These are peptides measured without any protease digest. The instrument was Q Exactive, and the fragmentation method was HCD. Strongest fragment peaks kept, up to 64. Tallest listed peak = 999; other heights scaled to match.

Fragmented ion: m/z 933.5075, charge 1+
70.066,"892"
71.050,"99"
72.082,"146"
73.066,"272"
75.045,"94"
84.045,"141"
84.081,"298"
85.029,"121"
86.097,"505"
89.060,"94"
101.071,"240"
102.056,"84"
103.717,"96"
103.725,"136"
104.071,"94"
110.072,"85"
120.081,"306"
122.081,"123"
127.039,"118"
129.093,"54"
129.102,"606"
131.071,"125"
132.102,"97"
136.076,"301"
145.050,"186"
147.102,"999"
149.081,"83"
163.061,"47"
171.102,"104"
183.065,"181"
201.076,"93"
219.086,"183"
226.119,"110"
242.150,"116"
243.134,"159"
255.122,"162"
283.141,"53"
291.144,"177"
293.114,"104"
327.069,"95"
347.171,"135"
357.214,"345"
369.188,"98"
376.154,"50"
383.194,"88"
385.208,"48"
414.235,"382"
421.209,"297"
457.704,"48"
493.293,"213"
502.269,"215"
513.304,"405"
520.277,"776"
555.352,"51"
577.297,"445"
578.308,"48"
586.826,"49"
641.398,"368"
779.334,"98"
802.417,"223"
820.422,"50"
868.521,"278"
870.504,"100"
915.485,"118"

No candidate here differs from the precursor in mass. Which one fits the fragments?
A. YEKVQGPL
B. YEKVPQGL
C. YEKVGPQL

Option C.

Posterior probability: 99%
Ions assigned: y1 at 132.102 | y3 at 357.214 | y4 at 414.235 | y5 at 513.304 | y6 at 641.398 | b2 at 293.114 | b3 at 421.209 | b4 at 520.277 | b5 at 577.297 | b7 at 802.417 | y2-18 at 242.150 | b4-18 at 502.269 | int(PQ) at 226.119 | int(GPQ) at 283.141 | P immonium at 70.066 | V immonium at 72.082 | E-18 immonium at 84.045 | K-17 immonium at 84.081 | L/I immonium at 86.097 | Q immonium at 101.071 | E immonium at 102.056 | Y immonium at 136.076